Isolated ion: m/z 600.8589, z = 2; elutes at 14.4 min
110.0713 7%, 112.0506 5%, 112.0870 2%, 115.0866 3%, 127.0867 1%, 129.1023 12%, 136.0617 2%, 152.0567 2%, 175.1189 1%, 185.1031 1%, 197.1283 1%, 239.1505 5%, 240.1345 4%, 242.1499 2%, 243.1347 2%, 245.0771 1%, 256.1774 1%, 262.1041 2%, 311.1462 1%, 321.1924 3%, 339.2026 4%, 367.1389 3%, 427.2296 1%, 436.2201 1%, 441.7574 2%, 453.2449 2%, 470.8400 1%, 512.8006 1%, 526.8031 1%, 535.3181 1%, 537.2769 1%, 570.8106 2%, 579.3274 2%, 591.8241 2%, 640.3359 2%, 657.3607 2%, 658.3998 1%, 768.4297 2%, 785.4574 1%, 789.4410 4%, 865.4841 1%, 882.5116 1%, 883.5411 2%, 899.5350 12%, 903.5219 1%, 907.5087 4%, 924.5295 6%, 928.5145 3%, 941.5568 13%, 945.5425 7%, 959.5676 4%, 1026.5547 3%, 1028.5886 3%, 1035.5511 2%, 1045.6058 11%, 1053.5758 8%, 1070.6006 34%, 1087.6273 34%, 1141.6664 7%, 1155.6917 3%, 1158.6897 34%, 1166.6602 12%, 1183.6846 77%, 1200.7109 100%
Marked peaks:
parent: 1200.7109
b7: 941.5568
y7: 945.5425
b7-NH3: 924.5295
b2-NH3: 239.1505
y6: 789.4410
y7-NH3: 928.5145
y5-NH3++: 321.1924
b6-NH3: 768.4297
immonium R-NH3: 112.0870
b5: 657.3607
y2-H2O: 242.1499
b5-NH3: 640.3359
y2-NH3: 243.1347
b6: 785.4574
y5: 658.3998
b8++: 535.3181
b8-NH3++: 526.8031
b2: 256.1774
Top hit: VRRMNKRQL (fairly high, 90%)
Modified residues: none
Theoretical neutral mass: 1199.7033 Da
Matched intensity: 33%
Cleavages seen: 7 of 8
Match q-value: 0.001
Source protein: Signal peptidase complex catalytic subunit SEC11A (SEC11A, P67812)
Protein positions: 10-18
Stretches of unproven order: V1-R2

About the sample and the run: The sample derives from Homo sapiens. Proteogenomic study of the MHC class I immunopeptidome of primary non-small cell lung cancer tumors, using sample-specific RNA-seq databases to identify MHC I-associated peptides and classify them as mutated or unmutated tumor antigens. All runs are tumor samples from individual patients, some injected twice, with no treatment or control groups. Recorded for this sample: material: lung tumor tissue; clinical group: non-small cell lung carcinoma; extract: MHC class I immunoprecipitation (W6/32), eluted peptides. Protease digestion: not performed. The mass spectrometer used for acquisition was orbitrap.